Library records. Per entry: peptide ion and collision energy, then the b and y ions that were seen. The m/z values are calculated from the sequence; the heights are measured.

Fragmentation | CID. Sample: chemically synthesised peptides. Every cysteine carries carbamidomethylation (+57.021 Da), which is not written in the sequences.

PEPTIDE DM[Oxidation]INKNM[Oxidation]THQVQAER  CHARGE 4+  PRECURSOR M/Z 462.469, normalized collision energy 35
152.584   1 (y2++) / 175.119   5 (y1+) / 188.103   1 (y3++) / 252.132   2 (y4++) / 263.070   19 (b2+)
301.666   3 (y5++) / 304.162   4 (y2+) / 323.502   1 (y8+++) / 365.696   3 (y6++) / 366.671   3 (b6++)
372.514   2 (y9+++) / 373.164   3 (b9+++) / 375.199   32 (y3+) / 376.154   11 (b3+) / 410.528   6 (y10+++)
440.189   8 (b7++) / 484.749   11 (y8++) / 490.197   3 (b4+) / 491.559   100 (b12+++) / 503.257   22 (y4+)
515.238   3 (b13+++) / 558.252   11 (b14+++) / 558.267   11 (y9++) / 559.242   7 (b9++) / 577.947   5 (y14+++)
602.326   6 (y5+) / 615.288   10 (y10++) / 618.292   2 (b5+) / 623.271   9 (b10++) / 672.805   14 (b11++)
679.336   3 (y11++) / 730.384   2 (y6+) / 732.334   1 (b6+) / 736.357   2 (y12++) / 736.835   2 (b12++)
772.353   1 (b13++) / 866.417   1 (y14++) / 867.443   1 (y7+) / 879.370   1 (b7+) / 968.491   1 (y8+)
980.418   1 (b8+) / 1117.476   1 (b9+)

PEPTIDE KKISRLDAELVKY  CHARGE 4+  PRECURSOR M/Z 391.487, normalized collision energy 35
124.099   1 (b3+++) / 129.102   5 (b2++) / 153.109   1 (b4+++) / 182.081   3 (y1+) / 205.126   4 (y3++)
205.143   4 (b5+++) / 229.160   1 (b4++) / 257.197   1 (b2+) / 261.668   18 (y4++) / 281.180   4 (b7+++)
304.859   3 (b8+++) / 307.211   1 (b5++) / 310.176   10 (y2+) / 326.189   1 (y5++) / 347.873   54 (b9+++)
361.708   1 (y6++) / 369.545   1 (y9+++) / 370.281   10 (b3+) / 398.556   1 (y10+++) / 409.245   43 (y3+)
418.591   1 (b11+++) / 421.266   3 (b7++) / 436.250   1 (y11+++) / 456.785   19 (b8++) / 457.313   19 (b4+)
461.289   2 (b12+++) / 478.949   1 (y12+++) / 521.306   100 (b9++) / 522.329   49 (y4+) / 577.848   8 (b10++)
597.330   1 (y10++) / 613.414   1 (b5+) / 627.382   4 (b11++) / 651.371   1 (y5+) / 717.919   1 (y12++)
722.408   1 (y6+) / 726.498   1 (b6+) / 837.435   1 (y7+) / 841.525   1 (b7+)

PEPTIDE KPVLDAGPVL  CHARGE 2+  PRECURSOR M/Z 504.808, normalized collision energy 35
226.155   4 (b2+) / 231.170   1 (y2+) / 277.171   1 (b5++) / 312.689   1 (b6++) / 325.223   9 (b3+)
328.223   5 (y3+) / 341.200   1 (b7++) / 385.245   5 (y4+) / 389.727   33 (b8++) / 438.307   16 (b4+)
439.261   100 (b9++) / 456.282   4 (y5+) / 553.334   12 (b5+) / 571.309   8 (y6+) / 624.372   8 (b6+)
681.393   18 (b7+) / 684.393   4 (y7+) / 778.446   1 (b8+) / 783.461   3 (y8+) / 877.514   45 (b9+)
880.514   1 (y9+)

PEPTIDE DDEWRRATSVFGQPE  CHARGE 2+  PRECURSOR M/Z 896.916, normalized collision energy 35
360.104   1 (b3+) / 373.172   1 (y3+) / 430.193   1 (y4+) / 465.215   1 (b7++) / 515.739   1 (b8++)
546.183   1 (b4+) / 546.278   1 (y10++) / 559.255   2 (b9++) / 577.262   1 (y5+) / 608.789   1 (b10++)
624.328   2 (y11++) / 676.330   1 (y6+) / 682.323   3 (b11++) / 702.284   6 (b5+) / 710.834   4 (b12++)
717.368   37 (y12++) / 763.362   1 (y7+) / 774.863   23 (b13++) / 781.889   100 (y13++) / 823.390   12 (b14++)
839.403   79 (y14++) / 858.385   2 (b6+) / 864.410   2 (y8+) / 929.422   1 (b7+) / 935.447   1 (y9+)
1030.470   1 (b8+) / 1091.548   4 (y10+) / 1117.502   1 (b9+) / 1216.571   1 (b10+) / 1247.649   1 (y11+)
1363.639   1 (b11+) / 1420.660   3 (b12+) / 1433.728   1 (y12+) / 1548.719   1 (b13+) / 1645.772   1 (b14+)

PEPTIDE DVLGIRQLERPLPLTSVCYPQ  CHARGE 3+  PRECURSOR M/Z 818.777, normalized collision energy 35
244.129   6 (y2+) / 328.187   1 (b3+) / 385.208   1 (b4+) / 407.193   2 (y3+) / 448.272   1 (b8++)
498.292   1 (b5+) / 567.223   1 (y4+) / 590.844   1 (b10++) / 639.370   1 (b11++) / 654.393   1 (b6+)
666.292   1 (y5+) / 695.912   6 (b12++) / 715.877   1 (y12++) / 744.438   1 (b13++) / 753.324   1 (y6+)
780.398   1 (y13++) / 782.452   1 (b7+) / 800.980   3 (b14++) / 851.504   3 (b15++) / 854.371   1 (y7+)
895.020   1 (b16++) / 895.536   1 (b8+) / 900.969   1 (y15++) / 944.554   10 (b17++) / 967.455   1 (y8+)
979.020   4 (y16++) / 1024.570   15 (b18++) / 1024.579   15 (b9+) / 1035.562   1 (y17++) / 1064.073   1 (y18++)
1064.508   2 (y9+) / 1106.101   100 (b19++) / 1120.615   1 (y19++) / 1154.628   1 (b20++) / 1170.149   1 (y20++)
1177.592   1 (y10+) / 1180.680   1 (b10+) / 1274.645   1 (y11+) / 1277.732   1 (b11+) / 1430.746   1 (y12+)
1487.869   1 (b13+) / 1888.101   1 (b17+)

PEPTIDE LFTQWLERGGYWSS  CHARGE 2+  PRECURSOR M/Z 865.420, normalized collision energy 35
261.160   2 (b2+) / 362.207   8 (b3+) / 379.161   18 (y3+) / 471.209   1 (y8++) / 490.266   3 (b4+)
542.225   8 (y4+) / 566.301   1 (b9++) / 594.812   4 (b10++) / 599.246   2 (y5+) / 656.267   13 (y6+)
676.343   28 (b11++) / 676.345   28 (b5+) / 684.820   2 (y11++) / 735.344   11 (y12++) / 789.429   16 (b6+)
808.878   2 (y13++) / 812.899   97 (b13++) / 918.472   12 (b7+) / 941.411   33 (y8+) / 1054.495   28 (y9+)
1074.573   52 (b8+) / 1131.595   17 (b9+) / 1188.616   40 (b10+) / 1240.575   22 (y10+) / 1351.679   100 (b11+)
1368.633   5 (y11+) / 1469.681   7 (y12+) / 1537.759   10 (b12+) / 1624.791   1 (b13+)

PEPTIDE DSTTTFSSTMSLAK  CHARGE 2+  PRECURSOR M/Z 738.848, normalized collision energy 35
218.150   4 (y2+) / 304.114   3 (b3+) / 331.234   7 (y3+) / 369.197   5 (y7++) / 405.162   5 (b4+)
418.266   25 (y4+) / 486.247   1 (y9++) / 506.209   9 (b5+) / 536.771   2 (y10++) / 549.307   14 (y5+)
587.295   5 (y11++) / 637.818   23 (y12++) / 650.354   19 (y6+) / 653.278   24 (b6+) / 681.334   6 (y13++)
737.386   1 (y7+) / 824.418   100 (y8+) / 827.342   6 (b8+) / 928.389   4 (b9+) / 971.487   100 (y9+)
1059.430   8 (b10+) / 1072.534   50 (y10+) / 1146.462   5 (b11+) / 1173.582   20 (y11+) / 1259.546   5 (b12+)
1274.630   3 (y12+) / 1330.583   11 (b13+) / 1361.662   1 (y13+)

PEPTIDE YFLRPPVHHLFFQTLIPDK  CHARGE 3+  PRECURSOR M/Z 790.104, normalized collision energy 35
262.140   8 (y2+) / 293.184   1 (y5++) / 311.139   3 (b2+) / 339.192   1 (b5++) / 359.193   98 (y3+)
424.223   4 (b3+) / 437.253   1 (b7++) / 472.277   19 (y4+) / 481.271   2 (y8++) / 574.312   79 (b9++)
580.324   14 (b4+) / 585.361   10 (y5+) / 611.348   9 (y10++) / 630.854   100 (b10++) / 677.377   6 (b5+)
679.877   39 (y11++) / 686.408   12 (y6+) / 704.388   45 (b11++) / 748.406   16 (y12++) / 774.430   13 (b6+)
814.467   6 (y7+) / 841.951   30 (b13++) / 846.467   7 (y14++) / 873.498   20 (b7+) / 892.475   19 (b14++)
894.993   9 (y15++) / 949.017   27 (b15++) / 961.535   20 (y8+) / 973.044   2 (y16++) / 1010.557   65 (b8+)
1108.604   56 (y9+) / 1111.599   22 (b18++) / 1147.616   5 (b9+) / 1221.688   28 (y10+) / 1260.700   3 (b10+)
1358.747   3 (y11+) / 1407.768   3 (b11+) / 1554.837   1 (b12+)

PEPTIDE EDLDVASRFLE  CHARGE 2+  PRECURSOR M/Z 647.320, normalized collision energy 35
245.077   4 (b2+) / 261.145   22 (y2+) / 326.177   1 (y5++) / 358.161   3 (b3+) / 408.213   17 (y3+)
411.229   2 (y7++) / 443.717   8 (b8++) / 468.743   1 (y8++) / 473.188   12 (b4+) / 517.251   40 (b9++)
525.285   8 (y9++) / 564.314   39 (y4+) / 572.256   40 (b5+) / 573.793   100 (b10++) / 651.346   1 (y5+)
722.383   100 (y6+) / 730.325   7 (b7+) / 821.452   21 (y7+) / 886.427   33 (b8+) / 936.479   21 (y8+)
1033.495   67 (b9+) / 1049.563   8 (y9+) / 1146.579   43 (b10+) / 1164.589   1 (y10+)